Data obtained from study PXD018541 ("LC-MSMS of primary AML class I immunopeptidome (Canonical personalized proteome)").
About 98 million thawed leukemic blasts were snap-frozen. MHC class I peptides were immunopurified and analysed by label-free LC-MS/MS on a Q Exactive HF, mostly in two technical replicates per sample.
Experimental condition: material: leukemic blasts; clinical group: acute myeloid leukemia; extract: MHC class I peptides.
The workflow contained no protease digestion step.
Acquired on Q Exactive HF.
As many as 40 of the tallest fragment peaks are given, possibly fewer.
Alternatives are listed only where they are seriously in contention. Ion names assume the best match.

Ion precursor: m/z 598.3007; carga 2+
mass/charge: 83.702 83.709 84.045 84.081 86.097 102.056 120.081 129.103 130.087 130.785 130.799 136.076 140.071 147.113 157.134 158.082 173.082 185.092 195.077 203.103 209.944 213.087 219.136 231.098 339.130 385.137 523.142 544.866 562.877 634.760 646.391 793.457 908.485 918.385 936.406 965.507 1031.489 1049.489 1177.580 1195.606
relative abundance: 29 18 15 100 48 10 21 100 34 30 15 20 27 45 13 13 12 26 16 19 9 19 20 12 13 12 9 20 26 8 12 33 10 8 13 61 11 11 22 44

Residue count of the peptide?
10 residues long.

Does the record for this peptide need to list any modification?
No, nothing to report.

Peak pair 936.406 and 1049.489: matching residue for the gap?
The gap amounts to 113.083; the matching residue is leucine or isoleucine (L/I) at residue mass 113.084.

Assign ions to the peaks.
147.113 → y1+ +K
646.391 → y5+
793.457 → y6+ +F
908.485 → y7+ +D
965.507 → y8+ +G
231.098 → b2+ +ET
936.406 → b8+
1049.489 → b9+ +L
129.103 → y1-H2O+
130.087 → y1-NH3+
213.087 → b2-H2O+
385.137 → b4-H2O+
1031.489 → b9-H2O+
102.056 → a1+
203.103 → a2+
84.045 → Imm-E-H2O
84.081 → Imm-K-NH3
86.097 → Imm-L/I
120.081 → Imm-F

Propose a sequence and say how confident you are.
* ETGDFERTLK: almost certain

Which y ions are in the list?
y1, y5, y6, y7 and y8.

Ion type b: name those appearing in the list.
b2, b8 and b9.

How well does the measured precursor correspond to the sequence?
The calculated m/z comes out at 598.3013, for an error of -1.0 ppm.